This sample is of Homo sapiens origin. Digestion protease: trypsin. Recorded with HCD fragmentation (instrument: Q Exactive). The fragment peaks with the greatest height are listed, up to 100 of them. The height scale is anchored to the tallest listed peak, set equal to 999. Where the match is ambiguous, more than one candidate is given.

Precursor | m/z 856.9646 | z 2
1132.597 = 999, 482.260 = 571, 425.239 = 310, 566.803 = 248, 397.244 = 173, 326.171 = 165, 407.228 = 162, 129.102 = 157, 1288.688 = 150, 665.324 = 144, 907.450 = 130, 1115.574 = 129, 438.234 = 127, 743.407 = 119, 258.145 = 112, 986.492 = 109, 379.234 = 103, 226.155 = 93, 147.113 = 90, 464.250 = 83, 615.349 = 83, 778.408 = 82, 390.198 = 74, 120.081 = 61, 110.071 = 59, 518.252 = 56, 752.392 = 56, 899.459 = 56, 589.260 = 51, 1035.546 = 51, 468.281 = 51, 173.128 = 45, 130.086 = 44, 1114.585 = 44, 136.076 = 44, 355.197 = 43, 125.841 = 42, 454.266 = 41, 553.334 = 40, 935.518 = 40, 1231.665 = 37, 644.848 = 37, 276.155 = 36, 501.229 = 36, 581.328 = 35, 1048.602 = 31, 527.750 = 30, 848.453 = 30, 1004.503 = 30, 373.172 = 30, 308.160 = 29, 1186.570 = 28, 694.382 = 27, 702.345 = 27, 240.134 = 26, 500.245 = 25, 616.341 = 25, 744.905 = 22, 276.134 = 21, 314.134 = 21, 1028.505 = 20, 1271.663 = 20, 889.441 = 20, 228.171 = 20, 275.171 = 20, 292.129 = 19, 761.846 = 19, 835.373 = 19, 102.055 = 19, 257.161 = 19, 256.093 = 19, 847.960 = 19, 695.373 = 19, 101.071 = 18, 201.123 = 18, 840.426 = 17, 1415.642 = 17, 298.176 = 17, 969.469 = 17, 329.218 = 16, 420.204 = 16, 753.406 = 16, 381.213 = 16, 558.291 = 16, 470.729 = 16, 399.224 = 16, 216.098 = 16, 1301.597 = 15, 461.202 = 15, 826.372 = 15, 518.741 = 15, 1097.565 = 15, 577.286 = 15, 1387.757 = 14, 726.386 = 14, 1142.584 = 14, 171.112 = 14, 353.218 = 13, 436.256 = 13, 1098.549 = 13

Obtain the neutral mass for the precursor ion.
1711.915 Da, i.e. (m/z − 1.00728) × 2.

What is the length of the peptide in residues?
15 amino acid residues.

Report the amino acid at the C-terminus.
Residue: lysine (K).

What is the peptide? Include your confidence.
[Gln->pyro-Glu]-QLTVGVPKEIFQNEK - secure, 99%

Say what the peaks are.
y1	147.11
y2	276.16
y3	390.20
y4	518.25
y5	665.32
y6	778.41
y7	907.45
y8	1035.55
y9	1132.60
y9++	566.80
y10	1231.67
y10++	616.34
y11	1288.69
y11++	644.85
y12	1387.76
y12++	694.38
y13++	744.91
b3	326.17
b4	425.24
b5	482.26
b6	581.33
b9	935.52
b10	1048.60
y1-H2O	129.10
y1-NH3	130.09
y2-H2O	258.15
y3-NH3	373.17
y4-H2O	500.25
y4-NH3	501.23
y7-H2O	889.44
y9-H2O	1114.59
y9-NH3	1115.57
y9-NH3++	558.29
y11-NH3	1271.66
b3-H2O	308.16
b4-H2O	407.23
b5-H2O	464.25
a3	298.18
a4	397.24
a5	454.27
a6	553.33
precursor-H2O++	847.96
precursor-NH3++	848.45
internal TV-CO	173.13
internal TV	201.12
internal PK	226.16
internal FQ	276.13
internal VGVP	353.22
internal PKE	355.20
internal PKEI	468.28
internal PKEIF	615.35
internal PKEIFQ	743.41
immonium Q	101.07
immonium E	102.06
immonium F	120.08

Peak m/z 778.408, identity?
m/z 778.408 is due to y6, that is, the last 6 residues (IFQNEK), charge 1+.

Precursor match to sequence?
m/z calculated: 856.9645. Resulting error: +0.1 ppm.

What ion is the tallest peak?
m/z 1132.597 is assigned as y9, that is, the last 9 residues (PKEIFQNEK), charge 1+.

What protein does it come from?
NAD(P) transhydrogenase, mitochondrial (NNT, Q13423), residues 56 to 70.